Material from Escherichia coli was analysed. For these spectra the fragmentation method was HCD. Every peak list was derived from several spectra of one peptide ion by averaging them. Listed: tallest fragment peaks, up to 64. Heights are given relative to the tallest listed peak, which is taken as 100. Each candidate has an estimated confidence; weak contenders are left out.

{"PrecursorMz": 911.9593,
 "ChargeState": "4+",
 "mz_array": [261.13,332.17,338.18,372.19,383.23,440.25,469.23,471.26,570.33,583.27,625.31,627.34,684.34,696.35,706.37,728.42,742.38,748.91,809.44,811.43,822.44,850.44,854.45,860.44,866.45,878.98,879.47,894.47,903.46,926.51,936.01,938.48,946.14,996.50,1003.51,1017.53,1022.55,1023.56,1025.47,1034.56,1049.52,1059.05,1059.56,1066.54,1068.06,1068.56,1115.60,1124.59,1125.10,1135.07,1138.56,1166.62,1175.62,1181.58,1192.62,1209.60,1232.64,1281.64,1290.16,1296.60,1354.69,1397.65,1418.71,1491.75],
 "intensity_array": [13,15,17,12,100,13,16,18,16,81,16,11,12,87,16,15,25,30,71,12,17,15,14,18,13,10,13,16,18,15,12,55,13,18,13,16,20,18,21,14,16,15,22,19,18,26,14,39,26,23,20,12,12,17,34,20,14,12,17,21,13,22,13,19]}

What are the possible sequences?
KISSLESLEKLYDHLNYTLTDDQELINMYR
Est. probability: 0.99

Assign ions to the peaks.
| m/z | ion |
|---|---|
| 338.18 | y2 |
| 469.23 | y3 |
| 583.27 | y4 |
| 696.35 | y5 |
| 809.44 | y6 |
| 822.44 | b14^2+ |
| 860.44 | b22^3+ |
| 878.98 | b15^2+ |
| 879.47 | b15^2+ isotope |
| 936.01 | b16^2+ |
| 938.48 | y7 |
| 946.14 | b24^3+ |
| 996.50 | y24^3+ |
| 1017.53 | b17^2+ |
| 1049.52 | y8-NH3 |
| 1059.05 | b18-H2O^2+ |
| 1059.56 | b27^3+ |
| 1066.54 | y8 |
| 1068.06 | b18^2+ |
| 1068.56 | b18^2+ isotope |
| 1124.59 | b19^2+ |
| 1125.10 | b19^2+ isotope |
| 1166.62 | b20-NH3^2+ |
| 1181.58 | y9 |
| 1232.64 | b21^2+ |
| 1281.64 | b22-NH3^2+ |
| 1290.16 | b22^2+ |
| 1296.60 | y10 |
| 1397.65 | y11 |
| 1418.71 | b24^2+ |